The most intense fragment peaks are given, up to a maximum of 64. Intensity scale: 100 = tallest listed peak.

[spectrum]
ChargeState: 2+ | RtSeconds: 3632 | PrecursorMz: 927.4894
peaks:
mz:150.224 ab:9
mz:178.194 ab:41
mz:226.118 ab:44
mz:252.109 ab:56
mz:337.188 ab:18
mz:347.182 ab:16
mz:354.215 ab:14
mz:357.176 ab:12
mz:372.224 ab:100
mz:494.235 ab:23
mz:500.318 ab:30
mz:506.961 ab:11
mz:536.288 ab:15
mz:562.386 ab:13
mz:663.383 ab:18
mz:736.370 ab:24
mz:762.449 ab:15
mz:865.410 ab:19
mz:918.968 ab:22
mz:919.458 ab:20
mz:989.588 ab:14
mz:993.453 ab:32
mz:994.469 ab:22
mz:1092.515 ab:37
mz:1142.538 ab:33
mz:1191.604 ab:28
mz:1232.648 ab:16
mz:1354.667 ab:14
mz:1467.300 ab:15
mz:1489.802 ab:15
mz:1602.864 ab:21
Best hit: HNLEELEQVVYKPQK
Confidence in the match: 99%
Chemical formula: C83H132N22O26 | Theoretical neutral mass: 1852.9683 Da | Matched intensity: 72% | Protein: Antiviral innate immune response receptor RIG-I (RIGI, O95786) | Position in protein: 444-458 | Species: Homo sapiens
Matched peaks: int PQ 226.118 | b2+ 252.109 | b3-H2O+ 347.182 | y3-H2O+ 354.215 | int NLE 357.176 | y3+ 372.224 | b4+ 494.235 | y4+ 500.318 | y5+ 663.383 | b6+ 736.370 | y6+ 762.449 | b7+ 865.410 | precursor-NH3++ 918.968 | y8+ 989.588 | b8+ 993.453 | b9+ 1092.515 | b10+ 1191.604 | b11+ 1354.667 | y12+ 1489.802 | y13+ 1602.864

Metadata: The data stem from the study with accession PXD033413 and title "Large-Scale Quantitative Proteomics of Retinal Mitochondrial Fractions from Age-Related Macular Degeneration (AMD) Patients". The sample was prepared from Homo sapiens. Proteins were proteolysed with trypsin. What were the spectra measured on? Orbitrap Fusion Lumos.